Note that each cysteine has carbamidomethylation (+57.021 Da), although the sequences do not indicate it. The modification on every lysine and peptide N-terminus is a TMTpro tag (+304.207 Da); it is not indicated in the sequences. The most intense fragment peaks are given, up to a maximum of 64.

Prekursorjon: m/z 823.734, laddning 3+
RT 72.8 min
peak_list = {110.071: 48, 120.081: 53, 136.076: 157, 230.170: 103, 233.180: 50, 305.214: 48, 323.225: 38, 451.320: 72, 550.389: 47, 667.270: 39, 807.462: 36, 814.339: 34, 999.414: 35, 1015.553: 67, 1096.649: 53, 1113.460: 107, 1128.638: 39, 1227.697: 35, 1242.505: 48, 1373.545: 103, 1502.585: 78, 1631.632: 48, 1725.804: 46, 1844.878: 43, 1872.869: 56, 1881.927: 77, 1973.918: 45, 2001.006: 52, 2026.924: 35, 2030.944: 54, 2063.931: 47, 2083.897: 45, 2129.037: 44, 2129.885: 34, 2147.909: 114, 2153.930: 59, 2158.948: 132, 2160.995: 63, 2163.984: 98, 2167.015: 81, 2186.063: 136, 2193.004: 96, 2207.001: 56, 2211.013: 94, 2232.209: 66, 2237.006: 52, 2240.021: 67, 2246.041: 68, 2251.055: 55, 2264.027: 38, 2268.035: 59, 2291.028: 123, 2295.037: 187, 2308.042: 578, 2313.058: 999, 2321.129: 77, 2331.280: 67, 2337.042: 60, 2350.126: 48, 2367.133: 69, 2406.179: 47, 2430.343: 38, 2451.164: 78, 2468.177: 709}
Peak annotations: no assignments
Peptide call: not identified
Measured neutral mass: 2468.180 Da

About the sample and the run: The sample originates from Rattus norvegicus. Sample conditions: material: hippocampus; time: young adult (8 weeks old at start); tmt mix: ethanol gavage and water gavage rats; fraction: 23. Proteins were digested with trypsin. Data were collected on Q Exactive HF.